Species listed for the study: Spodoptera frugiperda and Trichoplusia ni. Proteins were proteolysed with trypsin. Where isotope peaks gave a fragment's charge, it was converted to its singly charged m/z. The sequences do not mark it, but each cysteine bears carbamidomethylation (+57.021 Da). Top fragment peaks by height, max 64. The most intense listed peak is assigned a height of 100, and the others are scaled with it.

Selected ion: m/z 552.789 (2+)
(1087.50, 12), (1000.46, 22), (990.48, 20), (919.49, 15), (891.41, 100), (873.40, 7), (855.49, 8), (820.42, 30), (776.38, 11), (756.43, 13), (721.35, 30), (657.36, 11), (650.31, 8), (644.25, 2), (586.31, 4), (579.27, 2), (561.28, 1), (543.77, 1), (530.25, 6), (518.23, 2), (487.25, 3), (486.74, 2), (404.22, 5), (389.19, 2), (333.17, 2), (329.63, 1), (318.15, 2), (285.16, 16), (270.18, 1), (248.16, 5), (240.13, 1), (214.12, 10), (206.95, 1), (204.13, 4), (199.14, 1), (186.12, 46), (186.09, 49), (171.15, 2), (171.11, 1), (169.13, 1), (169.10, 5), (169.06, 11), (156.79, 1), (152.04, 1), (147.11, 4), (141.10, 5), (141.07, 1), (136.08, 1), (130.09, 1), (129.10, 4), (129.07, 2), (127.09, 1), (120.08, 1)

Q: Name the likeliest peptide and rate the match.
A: GQVVAVM(ox)AEGK - confident, 99%

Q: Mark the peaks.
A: 186.09 -> b2 | 186.12 -> y2-H2O | 820.42 -> y8 | 721.35 -> y7 | 285.16 -> b3 | 919.49 -> y9 | 756.43 -> y8-CH4SO | 169.06 -> b2-NH3 | 657.36 -> y7-CH4SO | 650.31 -> y6 | 855.49 -> y9-CH4SO | 404.22 -> y4 | 129.10 -> y1-H2O | 147.11 -> y1 | 204.13 -> y2 | 487.25 -> y5-CH4SO | 318.15 -> internal-AVM(ox) | 333.17 -> y3 | 270.18 -> internal-VVA | 130.09 -> y1-NH3

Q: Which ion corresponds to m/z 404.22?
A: m/z 404.22, ion y4, the last 4 residues (AEGK), charge 1+.

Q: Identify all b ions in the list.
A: b2 and b3.

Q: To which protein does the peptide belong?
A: Malignant T-cell-amplified sequence 1 homolog (LOC118270963, A0A9R0ELJ7, Spodoptera frugiperda), residues 130 to 140 (not unique: other genes encoding it, 2).

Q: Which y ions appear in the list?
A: y1, y2, y3, y4, y6, y7, y8 and y9.